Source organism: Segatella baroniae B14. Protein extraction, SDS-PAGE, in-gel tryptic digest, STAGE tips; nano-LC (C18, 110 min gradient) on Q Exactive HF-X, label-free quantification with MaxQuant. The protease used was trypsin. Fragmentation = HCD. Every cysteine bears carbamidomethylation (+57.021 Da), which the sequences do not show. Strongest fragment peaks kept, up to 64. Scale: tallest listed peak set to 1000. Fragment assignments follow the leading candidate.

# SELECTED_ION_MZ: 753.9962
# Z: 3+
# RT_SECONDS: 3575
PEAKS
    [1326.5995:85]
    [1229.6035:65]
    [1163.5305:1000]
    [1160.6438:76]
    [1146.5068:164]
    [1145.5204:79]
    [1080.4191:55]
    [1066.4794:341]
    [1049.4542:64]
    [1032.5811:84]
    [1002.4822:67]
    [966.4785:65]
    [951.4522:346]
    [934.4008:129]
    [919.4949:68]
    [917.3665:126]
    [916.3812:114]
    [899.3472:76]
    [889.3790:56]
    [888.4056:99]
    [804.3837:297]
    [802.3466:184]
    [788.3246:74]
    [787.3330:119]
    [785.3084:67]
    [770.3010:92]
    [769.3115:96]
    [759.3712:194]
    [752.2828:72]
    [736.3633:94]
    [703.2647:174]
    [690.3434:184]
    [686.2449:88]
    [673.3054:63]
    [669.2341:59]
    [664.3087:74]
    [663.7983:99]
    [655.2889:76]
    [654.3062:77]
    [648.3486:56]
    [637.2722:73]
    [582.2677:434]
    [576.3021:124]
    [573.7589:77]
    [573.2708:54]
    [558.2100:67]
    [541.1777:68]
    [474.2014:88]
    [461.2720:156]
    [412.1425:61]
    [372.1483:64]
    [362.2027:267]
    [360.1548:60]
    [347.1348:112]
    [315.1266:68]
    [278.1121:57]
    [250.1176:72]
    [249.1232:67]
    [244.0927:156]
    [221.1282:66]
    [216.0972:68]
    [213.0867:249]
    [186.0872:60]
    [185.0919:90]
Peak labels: y3 +SQK 362.20; y4 +V 461.27; y5 +D 576.30; y6 +N 690.34; y7 +N 804.38; y8 +F 951.45; y9 +D 1066.48; y10 +P 1163.53; y10(2+) 582.27; y11 +Y 1326.60; y11(2+) 663.80; b3 +GDA 244.09; b4 +A 315.13; b6 +NE 558.21; b8 +QT 787.33; b9 +F 934.40; y6-NH3 673.31; y9-NH3 1049.45; y10-H2O 1145.52; y10-NH3 1146.51; y10-H2O(2+) 573.27; y10-NH3(2+) 573.76; y11-NH3(2+) 655.29; b5-NH3 412.14; b7-NH3 669.23; b8-H2O 769.31; b8-NH3 770.30; b9-H2O 916.38; b9-NH3 917.37; b10-NH3 1080.42; a3 216.10; PD-CO internal 185.09; AN internal 186.09; PD internal 213.09; TF-CO internal 221.13; TF internal 249.12; PDF internal 360.15; NEQ internal 372.15; PDFN internal 474.20; PDFNND internal 703.26
Assignment: GDAANEQTFYPDFNNDVSQK
Posterior probability: 0.99
Modifications: none | Calculated mass: 2258.9716 Da | Intensity explained: 75% | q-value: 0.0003 | Source protein: DUF6089 domain-containing protein (PBR_0537, D8DZS2) | Protein positions: 63-82 | Neutral mass: 2258.967 Da